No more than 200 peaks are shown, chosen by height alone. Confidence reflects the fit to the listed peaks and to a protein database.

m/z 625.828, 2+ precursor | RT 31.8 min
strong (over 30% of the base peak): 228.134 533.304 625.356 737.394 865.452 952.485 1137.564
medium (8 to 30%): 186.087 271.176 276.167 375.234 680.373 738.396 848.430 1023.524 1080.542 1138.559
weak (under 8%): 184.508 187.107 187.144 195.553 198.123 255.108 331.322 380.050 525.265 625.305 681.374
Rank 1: IGGASQGFGTVTR (0.99)
Modified residues: none; Elemental formula: C53H87N17O18; Calculated mass: 1249.6415 Da; Intensity explained: 79%; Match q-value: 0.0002; Protein match: Macrolide export ATP-binding/permease protein MacB (macB, Q8KFE9); Species: Chlorobaculum tepidum; Precursor neutral mass: 1249.641 Da
Fragment matches:
QG internal: 186.087
b3+: 228.134
y2+: 276.167
y3+: 375.234
y5+: 533.304
y6+: 680.373
y6+ M+1: 681.374
y7+: 737.394
y7+ M+1: 738.396
y8-NH3+: 848.430
y8+: 865.452
y9+: 952.485
y10+: 1023.524
y11+: 1080.542
y12+: 1137.564
y12+ M+1: 1138.559

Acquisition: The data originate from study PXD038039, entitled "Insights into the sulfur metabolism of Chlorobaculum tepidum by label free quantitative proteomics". The sample comes from Chlorobaculum tepidum TLS. Sample details: material: extracellular sulfur globules; time: 20 hours post incubation. Cleaved with trypsin. Spectra were acquired by HCD fragmentation.